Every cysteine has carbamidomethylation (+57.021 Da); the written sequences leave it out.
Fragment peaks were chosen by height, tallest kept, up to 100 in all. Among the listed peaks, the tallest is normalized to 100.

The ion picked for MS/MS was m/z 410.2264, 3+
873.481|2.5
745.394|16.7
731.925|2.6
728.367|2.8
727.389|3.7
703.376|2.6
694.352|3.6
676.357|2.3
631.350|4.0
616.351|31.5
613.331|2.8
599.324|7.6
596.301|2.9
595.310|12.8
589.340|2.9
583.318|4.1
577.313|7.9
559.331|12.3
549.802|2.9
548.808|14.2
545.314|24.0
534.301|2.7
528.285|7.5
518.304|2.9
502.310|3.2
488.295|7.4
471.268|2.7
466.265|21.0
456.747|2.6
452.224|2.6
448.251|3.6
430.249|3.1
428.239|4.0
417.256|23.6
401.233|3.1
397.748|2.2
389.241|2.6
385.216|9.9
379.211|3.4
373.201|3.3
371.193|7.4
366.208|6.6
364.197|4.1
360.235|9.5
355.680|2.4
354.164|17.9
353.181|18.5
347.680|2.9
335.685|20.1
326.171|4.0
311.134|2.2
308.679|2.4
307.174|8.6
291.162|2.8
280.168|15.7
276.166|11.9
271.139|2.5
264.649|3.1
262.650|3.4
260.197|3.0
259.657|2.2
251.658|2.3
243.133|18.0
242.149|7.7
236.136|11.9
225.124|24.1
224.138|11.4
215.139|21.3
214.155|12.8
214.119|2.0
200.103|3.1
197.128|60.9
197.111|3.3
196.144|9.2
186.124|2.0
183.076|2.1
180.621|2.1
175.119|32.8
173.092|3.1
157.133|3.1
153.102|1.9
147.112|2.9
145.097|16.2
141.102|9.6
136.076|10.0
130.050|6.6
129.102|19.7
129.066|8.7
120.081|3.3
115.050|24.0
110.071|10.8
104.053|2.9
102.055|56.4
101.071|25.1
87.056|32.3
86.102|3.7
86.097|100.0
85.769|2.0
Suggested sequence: QLELEAQK(gg)R
Conf.: 0.99
Competing matches: nothing close
Mods: a diglycine remnant of ubiquitin on K8; Chemical formula: C51H89N17O18; Error: +0.2 ppm; Backbone bonds with an ion: 7 of 8; Protein's organism: Mus musculus
Annotation: 86.10 (imm. L/I), 102.06 (imm. E), 175.12 (y1), 616.35 (y4), 101.07 (a1), 225.12 (b2-NH3), 545.31 (y3), 417.26 (y2), 215.14 (internal LE-CO), 466.27 (b4-H2O), 353.18 (b3-H2O), 243.13 (internal LE), 354.16 (b3-NH3), 745.39 (y5), 214.16 (a2), 595.31 (b5-H2O), 224.14 (b2-H2O), 242.15 (b2), 599.32 (y4-NH3), 528.29 (y3-NH3), 371.19 (b3), 364.20 (y5-H2O²⁺), 727.39 (y5-H2O), 373.20 (y5²⁺), 200.10 (internal AQ), 264.65 (y3-NH3²⁺), 728.37 (y5-NH3), 308.68 (y4²⁺)

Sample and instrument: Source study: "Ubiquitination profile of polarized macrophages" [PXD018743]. The sample comes from Mus musculus. Recorded for this sample: material: macrophages; treatment: vehicle (PBS); extract: K-ε-GG ubiquitin remnant peptide enrichment. Protease used: trypsin. Fragmentation by HCD; spectra measured on Q Exactive.